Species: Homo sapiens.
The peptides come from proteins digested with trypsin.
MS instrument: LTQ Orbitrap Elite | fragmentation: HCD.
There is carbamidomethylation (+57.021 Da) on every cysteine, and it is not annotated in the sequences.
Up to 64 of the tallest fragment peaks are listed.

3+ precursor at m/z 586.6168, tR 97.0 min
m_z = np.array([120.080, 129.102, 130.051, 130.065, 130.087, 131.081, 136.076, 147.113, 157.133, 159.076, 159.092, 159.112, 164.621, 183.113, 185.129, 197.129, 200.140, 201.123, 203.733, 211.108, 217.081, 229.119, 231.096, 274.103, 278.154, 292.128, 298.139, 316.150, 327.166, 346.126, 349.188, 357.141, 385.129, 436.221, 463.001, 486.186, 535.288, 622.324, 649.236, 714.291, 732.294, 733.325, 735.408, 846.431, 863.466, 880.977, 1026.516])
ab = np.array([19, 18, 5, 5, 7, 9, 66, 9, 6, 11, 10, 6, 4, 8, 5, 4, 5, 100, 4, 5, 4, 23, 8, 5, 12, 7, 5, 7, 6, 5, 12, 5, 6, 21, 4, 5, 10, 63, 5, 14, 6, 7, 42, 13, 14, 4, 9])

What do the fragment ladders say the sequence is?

The precursor, m/z 586.6168 with charge state 3+, has neutral mass 1756.829 Da.

y series, reading in from the C-terminus, initial value water plus a proton (19.018):
y1 147.113: +128.095 = K
y2 278.154: +131.041 = M
y3 349.188: +71.034 = A
y4 436.221: +87.033 = S
y5 535.288: +99.067 = V
y6 622.324: +87.036 = S
y7 735.408: +113.084 = L/I
y8 863.466: +128.058 = Q
y9 1026.516: +163.050 = Y
Between the last y ion and the whole peptide (MH+): 731.32 = a gap (residues unknown)

Reading from the N-terminal end, the b series starts at a proton (1.007):
b2 229.119: +228.112 = tentatively D + L/I, or E + V, or M + P, order unknown
b3 316.150: +87.031 = S
b 732.294: +416.144 = a gap (residues unknown)

These singly charged ions give only part of the sequence: {228.112}S{416.144}YQLSVSAMK. Any L could be I.

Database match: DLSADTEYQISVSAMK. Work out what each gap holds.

The gap of 228.112 is DL, calculated 228.111.
The gap of 416.144 is ADTE, calculated 416.154.
The whole peptide comes to 1756.819 Da, against 1756.829 measured.

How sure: very high, 99%
Labelled peaks:
a(2): 201.123
immonium Y: 136.076
y(6): 622.324
y(7): 735.408
b(2): 229.119
y(4): 436.221
y(1)-H2O: 129.102
b(7)-H2O: 714.291
y(8): 863.466
y(8)-NH3: 846.431
y(2): 278.154
y(3): 349.188
int. SA: 159.076
y(5): 535.288
int. SA-CO: 131.081
y(1): 147.113
y(9): 1026.516
int. TE: 231.096
y(1)-NH3: 130.087
b(3): 316.150
int. YQ: 292.128
b(7): 732.294
b(3)-H2O: 298.139
b(2)-H2O: 211.108
int. DTE: 346.126
int. SAD: 274.103
int. DT: 217.081